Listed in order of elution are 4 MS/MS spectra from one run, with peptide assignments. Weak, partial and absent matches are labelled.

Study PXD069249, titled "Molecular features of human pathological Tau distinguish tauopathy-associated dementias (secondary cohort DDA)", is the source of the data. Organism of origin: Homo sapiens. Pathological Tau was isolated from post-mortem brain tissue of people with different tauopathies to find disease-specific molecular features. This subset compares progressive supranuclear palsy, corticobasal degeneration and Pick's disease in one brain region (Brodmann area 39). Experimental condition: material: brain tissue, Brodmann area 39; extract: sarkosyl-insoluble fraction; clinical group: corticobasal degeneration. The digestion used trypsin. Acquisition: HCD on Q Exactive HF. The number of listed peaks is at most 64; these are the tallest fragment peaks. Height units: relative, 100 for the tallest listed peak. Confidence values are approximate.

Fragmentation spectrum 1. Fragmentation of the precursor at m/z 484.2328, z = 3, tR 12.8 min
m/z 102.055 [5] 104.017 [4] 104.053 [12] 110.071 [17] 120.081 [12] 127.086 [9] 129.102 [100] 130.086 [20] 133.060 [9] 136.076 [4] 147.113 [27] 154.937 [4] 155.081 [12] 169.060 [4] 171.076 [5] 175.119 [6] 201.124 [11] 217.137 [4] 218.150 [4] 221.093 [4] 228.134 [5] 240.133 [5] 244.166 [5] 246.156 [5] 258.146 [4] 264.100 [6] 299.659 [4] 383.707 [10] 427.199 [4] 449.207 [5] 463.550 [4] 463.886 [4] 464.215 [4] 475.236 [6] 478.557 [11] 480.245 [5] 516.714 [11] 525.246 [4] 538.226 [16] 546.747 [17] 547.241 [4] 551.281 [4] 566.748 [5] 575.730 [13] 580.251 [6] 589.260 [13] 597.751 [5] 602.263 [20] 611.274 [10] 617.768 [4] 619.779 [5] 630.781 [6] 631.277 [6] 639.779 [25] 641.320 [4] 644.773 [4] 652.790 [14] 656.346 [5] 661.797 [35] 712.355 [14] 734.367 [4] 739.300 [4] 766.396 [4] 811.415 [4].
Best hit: KTEWSREEEEK (75%) / none of these (25%)
Measured neutral mass: 1449.677 Da
Peak labels:
m/z 102.055 [5] [imm. E] 104.017 [4] [unknown] 104.053 [12] [unknown] 110.071 [17] [unknown] 120.081 [12] [unknown] 127.086 [9] [unknown] 129.102 [100] [y_1-H2O] 130.086 [20] [y_1-NH3] 133.060 [9] [unknown] 136.076 [4] [unknown] 147.113 [27] [y_1] 154.937 [4] [unknown] 155.081 [12] [unknown] 169.060 [4] [unknown] 171.076 [5] [unknown] 175.119 [6] [unknown] 201.124 [11] [unknown] 217.137 [4] [unknown] 218.150 [4] [unknown] 221.093 [4] [unknown] 228.134 [5] [unknown] 240.133 [5] [unknown] 244.166 [5] [unknown] 246.156 [5] [unknown] 258.146 [4] [y_2-H2O] 264.100 [6] [unknown] 299.659 [4] [unknown] 383.707 [10] [unknown] 427.199 [4] [unknown] 449.207 [5] [unknown] 463.550 [4] [unknown] 463.886 [4] [unknown] 464.215 [4] [unknown] 475.236 [6] [unknown] 478.557 [11] [parent-NH3³⁺] 480.245 [5] [unknown] 516.714 [11] [unknown] 525.246 [4] [unknown] 538.226 [16] [unknown] 546.747 [17] [y_8²⁺] 547.241 [4] [unknown] 551.281 [4] [unknown] 566.748 [5] [unknown] 575.730 [13] [unknown] 580.251 [6] [unknown] 589.260 [13] [unknown] 597.751 [5] [unknown] 602.263 [20] [y_9-H2O²⁺] 611.274 [10] [y_9²⁺] 617.768 [4] [unknown] 619.779 [5] [unknown] 630.781 [6] [unknown] 631.277 [6] [unknown] 639.779 [25] [unknown] 641.320 [4] [unknown] 644.773 [4] [unknown] 652.790 [14] [b_10²⁺] 656.346 [5] [unknown] 661.797 [35] [y_10²⁺] 712.355 [14] [unknown] 734.367 [4] [unknown] 739.300 [4] [unknown] 766.396 [4] [unknown] 811.415 [4] [unknown].

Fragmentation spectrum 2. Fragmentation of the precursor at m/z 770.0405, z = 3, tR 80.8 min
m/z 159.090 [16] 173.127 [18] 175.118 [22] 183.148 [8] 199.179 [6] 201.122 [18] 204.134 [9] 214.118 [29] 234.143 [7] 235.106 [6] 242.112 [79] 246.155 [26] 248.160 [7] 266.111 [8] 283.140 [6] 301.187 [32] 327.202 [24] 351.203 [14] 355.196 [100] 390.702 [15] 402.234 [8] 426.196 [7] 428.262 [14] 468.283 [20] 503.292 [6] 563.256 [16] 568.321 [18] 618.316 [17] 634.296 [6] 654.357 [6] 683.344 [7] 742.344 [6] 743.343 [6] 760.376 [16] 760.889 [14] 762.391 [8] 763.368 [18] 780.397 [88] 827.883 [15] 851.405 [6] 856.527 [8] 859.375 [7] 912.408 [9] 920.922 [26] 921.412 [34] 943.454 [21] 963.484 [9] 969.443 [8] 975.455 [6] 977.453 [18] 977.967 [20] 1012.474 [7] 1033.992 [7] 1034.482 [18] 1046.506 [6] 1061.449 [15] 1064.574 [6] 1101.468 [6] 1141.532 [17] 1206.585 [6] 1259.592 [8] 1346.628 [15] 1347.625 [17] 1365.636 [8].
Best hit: (fo)-NVIIWGNHSSTQYPDVNHAK (90%)
Mods: formylation on the N-terminus; Measured neutral mass: 2307.100 Da
Peak labels:
m/z 159.090 [16] [imm. W] 173.127 [18] [unknown] 175.118 [22] [unknown] 183.148 [8] [unknown] 199.179 [6] [unknown] 201.122 [18] [y_2-NH3] 204.134 [9] [unknown] 214.118 [29] [a_2] 234.143 [7] [unknown] 235.106 [6] [unknown] 242.112 [79] [b_2] 246.155 [26] [unknown] 248.160 [7] [unknown] 266.111 [8] [unknown] 283.140 [6] [unknown] 301.187 [32] [unknown] 327.202 [24] [a_3] 351.203 [14] [unknown] 355.196 [100] [b_3] 390.702 [15] [y_7²⁺] 402.234 [8] [unknown] 426.196 [7] [internal-PDVN] 428.262 [14] [unknown] 468.283 [20] [b_4] 503.292 [6] [unknown] 563.256 [16] [internal-PDVNH] 568.321 [18] [y_5] 618.316 [17] [unknown] 634.296 [6] [internal-PDVNHA] 654.357 [6] [b_5] 683.344 [7] [y_6] 742.344 [6] [y_13²⁺] 743.343 [6] [unknown] 760.376 [16] [unknown] 760.889 [14] [unknown] 762.391 [8] [y_7-H2O] 763.368 [18] [y_7-NH3] 780.397 [88] [y_7] 827.883 [15] [y_15²⁺] 851.405 [6] [unknown] 856.527 [8] [unknown] 859.375 [7] [unknown] 912.408 [9] [y_16-NH3²⁺] 920.922 [26] [y_16²⁺] 921.412 [34] [unknown] 943.454 [21] [y_8] 963.484 [9] [unknown] 969.443 [8] [unknown] 975.455 [6] [unknown] 977.453 [18] [b_17²⁺] 977.967 [20] [unknown] 1012.474 [7] [unknown] 1033.992 [7] [y_18²⁺] 1034.482 [18] [unknown] 1046.506 [6] [unknown] 1061.449 [15] [unknown] 1064.574 [6] [unknown] 1101.468 [6] [unknown] 1141.532 [17] [unknown] 1206.585 [6] [unknown] 1259.592 [8] [y_11] 1346.628 [15] [y_12] 1347.625 [17] [b_12-H2O] 1365.636 [8] [b_12].

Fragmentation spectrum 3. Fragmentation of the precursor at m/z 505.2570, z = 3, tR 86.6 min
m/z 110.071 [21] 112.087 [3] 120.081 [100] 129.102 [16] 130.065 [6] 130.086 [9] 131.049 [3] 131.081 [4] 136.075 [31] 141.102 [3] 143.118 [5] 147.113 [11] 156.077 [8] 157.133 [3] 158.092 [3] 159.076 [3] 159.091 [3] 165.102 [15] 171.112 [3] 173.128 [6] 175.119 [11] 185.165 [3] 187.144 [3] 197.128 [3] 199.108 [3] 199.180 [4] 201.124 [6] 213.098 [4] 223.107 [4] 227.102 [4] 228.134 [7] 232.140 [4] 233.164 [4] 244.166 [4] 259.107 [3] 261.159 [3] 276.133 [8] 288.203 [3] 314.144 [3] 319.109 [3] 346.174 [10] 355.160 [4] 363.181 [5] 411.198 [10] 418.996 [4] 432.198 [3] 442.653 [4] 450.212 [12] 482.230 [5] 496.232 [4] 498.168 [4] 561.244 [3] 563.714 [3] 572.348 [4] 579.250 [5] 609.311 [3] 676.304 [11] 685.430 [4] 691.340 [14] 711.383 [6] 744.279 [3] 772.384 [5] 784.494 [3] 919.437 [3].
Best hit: IHAC(pam)LYFIAPTGH (90%)
Mods: propionamide on C4; Measured neutral mass: 1512.749 Da; Specificity: one end was not made by the enzyme
Peak labels:
m/z 110.071 [21] [imm. H] 112.087 [3] [unknown] 120.081 [100] [imm. F] 129.102 [16] [unknown] 130.065 [6] [unknown] 130.086 [9] [unknown] 131.049 [3] [unknown] 131.081 [4] [internal-TG-CO] 136.075 [31] [imm. Y] 141.102 [3] [unknown] 143.118 [5] [unknown] 147.113 [11] [unknown] 156.077 [8] [y_1] 157.133 [3] [unknown] 158.092 [3] [unknown] 159.076 [3] [internal-TG] 159.091 [3] [unknown] 165.102 [15] [unknown] 171.112 [3] [internal-PT-CO] 173.128 [6] [unknown] 175.119 [11] [unknown] 185.165 [3] [unknown] 187.144 [3] [unknown] 197.128 [3] [unknown] 199.108 [3] [internal-PT] 199.180 [4] [unknown] 201.124 [6] [unknown] 213.098 [4] [y_2] 223.107 [4] [unknown] 227.102 [4] [unknown] 228.134 [7] [unknown] 232.140 [4] [unknown] 233.164 [4] [internal-FI-CO] 244.166 [4] [unknown] 259.107 [3] [unknown] 261.159 [3] [internal-FI] 276.133 [8] [unknown] 288.203 [3] [unknown] 314.144 [3] [y_3] 319.109 [3] [unknown] 346.174 [10] [unknown] 355.160 [4] [unknown] 363.181 [5] [unknown] 411.198 [10] [y_4] 418.996 [4] [unknown] 432.198 [3] [unknown] 442.653 [4] [unknown] 450.212 [12] [unknown] 482.230 [5] [y_5] 496.232 [4] [b_4] 498.168 [4] [unknown] 561.244 [3] [unknown] 563.714 [3] [unknown] 572.348 [4] [unknown] 579.250 [5] [unknown] 609.311 [3] [b_5] 676.304 [11] [unknown] 685.430 [4] [unknown] 691.340 [14] [unknown] 711.383 [6] [unknown] 744.279 [3] [unknown] 772.384 [5] [b_6] 784.494 [3] [unknown] 919.437 [3] [b_7].

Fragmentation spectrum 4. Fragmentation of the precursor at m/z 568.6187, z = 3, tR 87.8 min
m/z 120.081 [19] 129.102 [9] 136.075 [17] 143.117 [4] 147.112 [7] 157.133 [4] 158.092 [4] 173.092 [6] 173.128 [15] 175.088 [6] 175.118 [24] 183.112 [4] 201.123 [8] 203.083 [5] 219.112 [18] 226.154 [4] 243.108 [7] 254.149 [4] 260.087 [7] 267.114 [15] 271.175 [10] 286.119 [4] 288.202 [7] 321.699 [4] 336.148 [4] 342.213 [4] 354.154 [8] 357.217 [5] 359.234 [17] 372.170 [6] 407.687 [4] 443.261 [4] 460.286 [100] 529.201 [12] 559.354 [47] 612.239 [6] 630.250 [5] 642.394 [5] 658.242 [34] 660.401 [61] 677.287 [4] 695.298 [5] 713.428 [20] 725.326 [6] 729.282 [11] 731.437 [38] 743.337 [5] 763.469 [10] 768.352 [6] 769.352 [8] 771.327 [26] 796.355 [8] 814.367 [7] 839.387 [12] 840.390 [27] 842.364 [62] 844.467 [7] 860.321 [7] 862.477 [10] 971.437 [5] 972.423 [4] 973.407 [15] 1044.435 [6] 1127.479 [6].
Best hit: FS(fo)HEEIAMATVTALR (35%) / (fo)-FSHEEIAMATVTALR (10%) / none of these (55%)
Measured neutral mass: 1702.834 Da
Peak labels for the leading candidate:
m/z 120.081 [19] [imm. F] 129.102 [9] [unknown] 136.075 [17] [unknown] 143.117 [4] [unknown] 147.112 [7] [unknown] 157.133 [4] [unknown] 158.092 [4] [y_1-NH3] 173.092 [6] [internal-AT] 173.128 [15] [internal-TV-CO] 175.088 [6] [internal-AM-CO] 175.118 [24] [y_1] 183.112 [4] [internal-TV-H2O] 201.123 [8] [internal-TV] 203.083 [5] [internal-AM] 219.112 [18] [unknown] 226.154 [4] [unknown] 243.108 [7] [unknown] 254.149 [4] [unknown] 260.087 [7] [unknown] 267.114 [15] [unknown] 271.175 [10] [y_2-NH3] 286.119 [4] [unknown] 288.202 [7] [y_2] 321.699 [4] [y_6-H2O²⁺] 336.148 [4] [unknown] 342.213 [4] [y_3-NH3] 354.154 [8] [unknown] 357.217 [5] [y_7-H2O²⁺] 359.234 [17] [unknown] 372.170 [6] [unknown] 407.687 [4] [unknown] 443.261 [4] [y_4-NH3] 460.286 [100] [y_4] 529.201 [12] [b_4] 559.354 [47] [y_5] 612.239 [6] [unknown] 630.250 [5] [a_5] 642.394 [5] [y_6-H2O] 658.242 [34] [b_5] 660.401 [61] [y_6] 677.287 [4] [unknown] 695.298 [5] [unknown] 713.428 [20] [y_7-H2O] 725.326 [6] [unknown] 729.282 [11] [unknown] 731.437 [38] [y_7] 743.337 [5] [a_6] 763.469 [10] [unknown] 768.352 [6] [unknown] 769.352 [8] [unknown] 771.327 [26] [b_6] 796.355 [8] [unknown] 814.367 [7] [a_7] 839.387 [12] [unknown] 840.390 [27] [unknown] 842.364 [62] [b_7] 844.467 [7] [y_8-H2O] 860.321 [7] [unknown] 862.477 [10] [y_8] 971.437 [5] [unknown] 972.423 [4] [unknown] 973.407 [15] [b_8] 1044.435 [6] [b_9] 1127.479 [6] [b_10-H2O].